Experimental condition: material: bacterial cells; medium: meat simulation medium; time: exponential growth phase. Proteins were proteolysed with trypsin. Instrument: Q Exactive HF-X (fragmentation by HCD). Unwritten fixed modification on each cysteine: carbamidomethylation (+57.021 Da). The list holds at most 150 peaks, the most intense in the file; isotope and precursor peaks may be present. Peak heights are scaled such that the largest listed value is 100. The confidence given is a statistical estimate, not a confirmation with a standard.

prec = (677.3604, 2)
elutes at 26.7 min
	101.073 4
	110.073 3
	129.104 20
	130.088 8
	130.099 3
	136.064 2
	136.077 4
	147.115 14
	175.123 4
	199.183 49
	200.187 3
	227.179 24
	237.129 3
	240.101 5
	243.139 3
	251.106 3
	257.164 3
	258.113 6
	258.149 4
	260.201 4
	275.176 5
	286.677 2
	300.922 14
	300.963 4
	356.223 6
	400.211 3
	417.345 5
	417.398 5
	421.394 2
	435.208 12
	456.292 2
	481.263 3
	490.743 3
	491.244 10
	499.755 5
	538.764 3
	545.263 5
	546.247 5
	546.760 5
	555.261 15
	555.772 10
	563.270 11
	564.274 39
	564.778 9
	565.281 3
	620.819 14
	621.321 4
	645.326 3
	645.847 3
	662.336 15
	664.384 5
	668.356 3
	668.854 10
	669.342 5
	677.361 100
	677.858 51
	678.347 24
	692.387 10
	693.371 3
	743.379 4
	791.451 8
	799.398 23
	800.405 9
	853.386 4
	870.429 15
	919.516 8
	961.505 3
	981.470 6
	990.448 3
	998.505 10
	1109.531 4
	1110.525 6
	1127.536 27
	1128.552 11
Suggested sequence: LIEQAHVQCQK (confidence 0.99)
Modifications: only the fixed ones
Molecular formula: C57H96N18O18S
Intensity explained: 77%
Cleavages seen: 10 of 10
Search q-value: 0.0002
Protein's organism: Carnobacterium maltaromaticum
Precursor neutral mass: 1352.706 Da
Peak identities: 147.12: y1 +K, 275.18: y2 +Q, 435.21: y3 +C, 563.27: y4 +Q, 662.34: y5 +V, 799.40: y6 +H, 870.43: y7 +A, 998.51: y8 +Q, 499.76: y8(2+), 1127.54: y9 +E, 564.27: y9(2+), 620.82: y10(2+) +I, 227.18: b2 +LI, 356.22: b3 +E, 692.39: b6 +QAH, 791.45: b7 +V, 919.52: b8 +Q, 129.10: y1-H2O, 130.09: y1-NH3, 257.16: y2-H2O, 258.15: y2-NH3, 546.25: y4-NH3, 981.47: y8-NH3, 491.24: y8-NH3(2+), 1109.53: y9-H2O, 1110.53: y9-NH3, 199.18: a2, 664.38: a6, 668.36: precursor-H2O(2+), 668.85: precursor-NH3(2+), 677.36: precursor(2+), 240.10: EQ-H2O internal, 243.14: IE internal, 258.11: EQ internal, 101.07: imm(Q), 110.07: imm(H), 200.19: a2 M+1, 564.78: y9(2+) M+1, 565.28: y9(2+) M+2, 621.32: y10(2+) M+1, 677.86: precursor(2+) M+1, 800.41: y6 M+1